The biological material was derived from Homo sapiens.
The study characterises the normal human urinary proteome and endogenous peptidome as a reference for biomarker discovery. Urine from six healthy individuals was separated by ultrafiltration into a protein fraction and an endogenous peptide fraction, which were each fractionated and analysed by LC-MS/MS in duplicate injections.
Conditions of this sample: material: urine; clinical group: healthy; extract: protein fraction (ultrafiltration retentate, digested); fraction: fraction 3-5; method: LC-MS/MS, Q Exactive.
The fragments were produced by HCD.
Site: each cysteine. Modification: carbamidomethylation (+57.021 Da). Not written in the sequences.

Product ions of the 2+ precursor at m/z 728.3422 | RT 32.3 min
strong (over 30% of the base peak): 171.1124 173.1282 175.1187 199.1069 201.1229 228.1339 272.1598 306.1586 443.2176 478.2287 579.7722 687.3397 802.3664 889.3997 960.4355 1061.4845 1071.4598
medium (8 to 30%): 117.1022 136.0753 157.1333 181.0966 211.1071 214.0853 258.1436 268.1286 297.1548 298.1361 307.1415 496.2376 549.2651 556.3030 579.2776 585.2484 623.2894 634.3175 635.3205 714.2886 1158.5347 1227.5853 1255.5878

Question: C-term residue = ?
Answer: Arginine, i.e. R.

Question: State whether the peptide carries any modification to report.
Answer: Yes, the peptide has cyclisation to pyroglutamate on the N-terminus.

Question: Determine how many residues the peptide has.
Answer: The peptide is 13 residues long.

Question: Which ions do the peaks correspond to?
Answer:
y1	175.1187
y2	306.1586
y3	443.2176
y4	556.3030
y5	687.3397
y6	802.3664
y7	889.3997
y8	960.4355
y9	1061.4845
y10	1158.5347
y10++	579.7722
y11++	623.2894
b2	211.1071
b3	298.1361
b5	496.2376
b5-H2O	478.2287
b6-H2O	549.2651
int. PT-CO	171.1124
int. PT-H2O	181.0966
int. PT	199.1069

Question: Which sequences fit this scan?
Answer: [Gln->pyro-Glu]-QVSPTASDMLHMR [confident]

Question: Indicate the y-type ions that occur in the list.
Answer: y1, y2, y3, y4, y5, y6, y7, y8, y9, y10 and y11.

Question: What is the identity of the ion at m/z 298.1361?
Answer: mz=298.1361; ion=b3; description=the first 3 residues (QVS), charge 1+

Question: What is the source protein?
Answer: Peptidase inhibitor 16 (PI16, Q6UXB8), residues 46 to 58.